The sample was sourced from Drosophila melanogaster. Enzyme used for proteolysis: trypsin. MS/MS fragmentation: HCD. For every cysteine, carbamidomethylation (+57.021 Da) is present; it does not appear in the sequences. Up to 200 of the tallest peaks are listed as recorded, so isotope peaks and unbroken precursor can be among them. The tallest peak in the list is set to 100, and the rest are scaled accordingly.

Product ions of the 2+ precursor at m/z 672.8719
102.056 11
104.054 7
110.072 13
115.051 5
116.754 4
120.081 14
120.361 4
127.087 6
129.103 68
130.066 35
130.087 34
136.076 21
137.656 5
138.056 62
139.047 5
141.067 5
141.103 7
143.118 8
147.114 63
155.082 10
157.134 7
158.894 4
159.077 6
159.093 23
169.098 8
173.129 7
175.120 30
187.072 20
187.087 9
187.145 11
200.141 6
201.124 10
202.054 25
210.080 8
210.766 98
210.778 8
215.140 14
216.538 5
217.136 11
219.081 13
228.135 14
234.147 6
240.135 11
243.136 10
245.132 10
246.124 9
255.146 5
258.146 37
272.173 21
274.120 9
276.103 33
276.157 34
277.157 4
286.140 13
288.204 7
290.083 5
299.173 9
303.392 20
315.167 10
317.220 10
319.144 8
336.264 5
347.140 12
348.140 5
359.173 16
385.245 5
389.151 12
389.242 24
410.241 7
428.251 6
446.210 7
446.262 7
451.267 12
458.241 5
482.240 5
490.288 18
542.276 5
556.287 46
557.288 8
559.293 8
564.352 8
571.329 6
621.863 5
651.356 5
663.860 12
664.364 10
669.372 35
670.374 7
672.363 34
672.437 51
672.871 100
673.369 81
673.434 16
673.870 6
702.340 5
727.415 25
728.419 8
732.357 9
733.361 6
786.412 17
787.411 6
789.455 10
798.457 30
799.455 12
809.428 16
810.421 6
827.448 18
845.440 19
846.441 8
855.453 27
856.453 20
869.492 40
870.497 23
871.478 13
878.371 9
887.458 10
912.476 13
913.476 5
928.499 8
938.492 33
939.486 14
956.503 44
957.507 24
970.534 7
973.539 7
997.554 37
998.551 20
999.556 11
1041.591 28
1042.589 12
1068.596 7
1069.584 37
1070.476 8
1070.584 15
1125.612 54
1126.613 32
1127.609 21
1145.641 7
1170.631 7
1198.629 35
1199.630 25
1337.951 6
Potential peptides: {"RVQGDIWTLEK": 0.99}
PTMs: none; Elemental formula: C60H97N17O18; Monoisotopic mass: 1343.7197 Da; Mass error: +7.1 ppm; Share of listed intensity explained: 40%; Backbone bonds with an ion: 6 of 10; Species: Drosophila melanogaster; Observed mass: 1343.729 Da; Order taken from the database: R1-D5
Ions assigned: 102.056 imm(E) | 129.103 y1-H2O | 130.087 y1-NH3 | 147.114 y1 | 159.093 imm(W) | 258.146 y2-H2O | 276.157 y2 | 286.140 int(GDI) | 389.242 y3 | 490.288 y4 | 556.287 b5 | 557.288 b5 13C | 651.356 b6-H2O | 663.860 p-H2O 2+ | 664.364 p-H2O 2+ 13C | 669.372 b6 | 670.374 b6 13C | 672.871 p 2+ | 673.369 p 2+ 13C | 673.870 p 2+ 13C2 | 789.455 y6 | 855.453 b7 | 856.453 b7 13C | 887.458 y7-NH3 | 928.499 a8 | 938.492 b8-H2O | 956.503 b8 | 957.507 b8 13C | 1041.591 a9 | 1042.589 a9 13C | 1069.584 b9 | 1070.584 b9 13C | 1170.631 y10-H2O | 1198.629 b10 | 1199.630 b10 13C
Another precursor seems to contribute: AM[Oxidation]GAQAAYIYIR/2 at m/z 672.35, with 175.120 y1 | 219.081 b2 | 276.103 b3 | 288.204 y2 | 347.140 b4 | 451.267 y3 | 564.352 y4 | 727.415 y5 | 798.457 y6 | 869.492 y7 | 997.554 y8 | 1068.596 y9 | 1125.612 y10